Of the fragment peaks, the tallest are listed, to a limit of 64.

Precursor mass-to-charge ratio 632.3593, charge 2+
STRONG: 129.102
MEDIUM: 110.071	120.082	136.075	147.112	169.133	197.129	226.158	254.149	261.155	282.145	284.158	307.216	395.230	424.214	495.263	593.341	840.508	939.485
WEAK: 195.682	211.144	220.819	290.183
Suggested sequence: KPVSPLFAYNK
ID confidence: confident, 99%
Modifications: none
Formula: C61H94N14O15
Error: +1.4 ppm
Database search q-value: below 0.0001
From protein: Putative ribose-phosphate pyrophosphokinase 2 (prs2, P65241)
Location: 307-317
Species: Streptococcus pneumoniae
Residues whose order the peaks leave open: K1-P2, S4-F7
Peaks accounted for:
147.112 y1
261.155 y2
424.214 y3
495.263 y4
939.485 y8
226.158 b2
840.508 b8
129.102 y1-H2O
307.216 b3-H2O
395.230 b4-NH3
169.133 int PV-CO
197.129 int PV
211.144 int PL
284.158 int PVS
120.082 immonium F
136.075 immonium Y

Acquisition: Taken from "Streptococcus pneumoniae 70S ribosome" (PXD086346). The specimen is from Streptococcus pneumoniae TIGR4. Sample conditions: strain: TIGR4; material: purified 70S ribosome; extract: in-gel trypsin digest, three gel slices. Protease: trypsin. Mass spectrometer: Q Exactive HF.